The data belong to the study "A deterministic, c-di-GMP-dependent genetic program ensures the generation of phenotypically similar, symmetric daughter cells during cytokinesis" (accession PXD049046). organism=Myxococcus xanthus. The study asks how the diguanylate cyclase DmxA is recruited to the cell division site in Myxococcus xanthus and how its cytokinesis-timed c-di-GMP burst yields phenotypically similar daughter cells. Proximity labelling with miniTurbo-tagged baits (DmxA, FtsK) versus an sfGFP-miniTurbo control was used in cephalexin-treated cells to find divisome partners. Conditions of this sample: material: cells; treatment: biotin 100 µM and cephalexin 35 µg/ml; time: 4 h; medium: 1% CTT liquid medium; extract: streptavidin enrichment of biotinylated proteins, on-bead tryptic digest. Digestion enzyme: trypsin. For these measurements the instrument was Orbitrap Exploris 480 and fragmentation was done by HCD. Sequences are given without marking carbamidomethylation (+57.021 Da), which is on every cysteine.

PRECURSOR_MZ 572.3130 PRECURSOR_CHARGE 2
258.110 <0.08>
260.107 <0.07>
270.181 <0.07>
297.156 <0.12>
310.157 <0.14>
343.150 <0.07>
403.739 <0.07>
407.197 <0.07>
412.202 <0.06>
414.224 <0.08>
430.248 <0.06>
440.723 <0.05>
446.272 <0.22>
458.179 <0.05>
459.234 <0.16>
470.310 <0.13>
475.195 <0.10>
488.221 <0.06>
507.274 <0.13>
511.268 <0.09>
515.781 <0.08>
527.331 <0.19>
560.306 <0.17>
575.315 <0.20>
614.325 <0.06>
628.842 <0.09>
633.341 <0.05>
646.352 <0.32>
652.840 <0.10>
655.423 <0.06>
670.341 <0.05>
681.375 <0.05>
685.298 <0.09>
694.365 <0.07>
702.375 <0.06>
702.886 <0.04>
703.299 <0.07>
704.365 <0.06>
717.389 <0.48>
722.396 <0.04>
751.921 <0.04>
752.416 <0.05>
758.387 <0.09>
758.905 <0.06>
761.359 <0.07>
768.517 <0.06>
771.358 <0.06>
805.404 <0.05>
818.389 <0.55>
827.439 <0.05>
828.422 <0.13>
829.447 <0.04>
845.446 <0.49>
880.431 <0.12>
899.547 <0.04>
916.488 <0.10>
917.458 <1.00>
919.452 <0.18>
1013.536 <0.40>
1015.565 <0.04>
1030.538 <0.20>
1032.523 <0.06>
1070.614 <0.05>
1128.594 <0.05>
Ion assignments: 917.458 y6; 818.389 y5; 1030.538 y7; 459.234 y6^2; 511.268 int. VGK(+226.08); 515.781 y7^2; 270.181 int. LVG; 761.359 y4; 407.197 y3
Peptide matches:
  ILVGK(+226.08)MEK, probable, 85%
  another sequence or form, unlikely, 15%
Formula: C51H90N12O13S2 | Calculated mass: 1142.6192 Da | Protein match: Elongation factor Ts (tsf, Q1D1I0) | Protein positions: 143-150 | Organism: Myxococcus xanthus | Precursor neutral mass: 1142.611 Da | Order not fixed by the main ion series: M6-K8